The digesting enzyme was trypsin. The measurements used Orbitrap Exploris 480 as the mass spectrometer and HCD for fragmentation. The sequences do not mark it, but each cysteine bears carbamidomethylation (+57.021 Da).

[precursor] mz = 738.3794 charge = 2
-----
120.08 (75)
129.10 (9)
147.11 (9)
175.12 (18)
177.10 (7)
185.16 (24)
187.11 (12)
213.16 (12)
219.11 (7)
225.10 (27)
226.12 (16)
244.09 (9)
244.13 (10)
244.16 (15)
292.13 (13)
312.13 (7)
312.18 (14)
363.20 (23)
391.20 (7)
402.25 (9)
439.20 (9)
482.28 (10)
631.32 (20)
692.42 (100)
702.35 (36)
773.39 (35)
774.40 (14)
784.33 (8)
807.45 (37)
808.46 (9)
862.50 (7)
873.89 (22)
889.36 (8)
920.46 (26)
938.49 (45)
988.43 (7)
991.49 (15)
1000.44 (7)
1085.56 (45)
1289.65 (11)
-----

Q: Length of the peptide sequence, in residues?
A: Peptide length = 13 residues.

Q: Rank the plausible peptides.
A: VSGFFMDPLGIHR, confident, 99%

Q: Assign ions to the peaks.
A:
immonium F: 120.08
y1: 175.12
b2: 187.11
b3-H2O: 226.12
b3: 244.13
SGF internal: 292.13
y2: 312.18
a4: 363.20
b4: 391.20
SGFF internal: 439.20
y4: 482.28
y6: 692.42
b7: 784.33
y7: 807.45
y8: 938.49
y9: 1085.56
y11: 1289.65
Probably mixed in: SHSLFDSDVPHPEPSNLTAFAANDLNR [z=4] - b2 225.10, b3 312.13, y3 402.25, y5 631.32, y6 702.35, y7 773.39, b8 889.36, y8 920.46, b9 988.43, y9 991.49